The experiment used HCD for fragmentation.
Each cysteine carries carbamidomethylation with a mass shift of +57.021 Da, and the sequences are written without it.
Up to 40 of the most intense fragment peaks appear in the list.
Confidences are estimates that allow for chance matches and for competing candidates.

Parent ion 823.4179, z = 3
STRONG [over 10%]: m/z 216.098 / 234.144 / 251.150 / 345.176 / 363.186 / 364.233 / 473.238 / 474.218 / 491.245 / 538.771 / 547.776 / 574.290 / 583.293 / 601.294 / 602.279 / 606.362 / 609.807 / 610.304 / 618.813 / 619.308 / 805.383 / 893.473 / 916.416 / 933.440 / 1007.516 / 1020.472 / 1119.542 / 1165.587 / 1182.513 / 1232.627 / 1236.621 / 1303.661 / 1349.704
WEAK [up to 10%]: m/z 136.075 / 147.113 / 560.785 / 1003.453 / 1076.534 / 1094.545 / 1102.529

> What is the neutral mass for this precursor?
It comes to 2467.232 Da, via (m/z − 1.00728) × 3.

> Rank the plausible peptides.
IHLLESEANSAAIVSQWQQESK
Match confidence: 99%

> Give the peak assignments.
y1	147.113
internal-SQ	216.098
y2	234.144
b2	251.150
y3-H2O	345.176
y3	363.186
b3	364.233
y4-H2O	473.238
y4-NH3	474.218
y4	491.245
b10-H2O(2+)	538.771
b10(2+)	547.776
b11-H2O(2+)	574.290
b11(2+)	583.293
y5-H2O	601.294
y5-NH3	602.279
b5	606.362
b12-H2O(2+)	609.807
b12-NH3(2+)	610.304
b12(2+)	618.813
y5	619.308
y6	805.383
b8	893.473
y7-NH3	916.416
y7	933.440
y8-NH3	1003.453
b9	1007.516
y8	1020.472
b10-H2O	1076.534
b10	1094.545
y9	1119.542
b11	1165.587
y10	1232.627
b12	1236.621
y11	1303.661
b13	1349.704

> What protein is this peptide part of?
Protein Smaug homolog 2 (SAMD4B, Q5PRF9), residues 55 to 76.

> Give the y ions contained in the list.
y1, y2, y3, y4, y5, y6, y7, y8, y9, y10 and y11.

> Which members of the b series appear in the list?
b2, b3, b5, b8, b9, b10, b11, b12 and b13.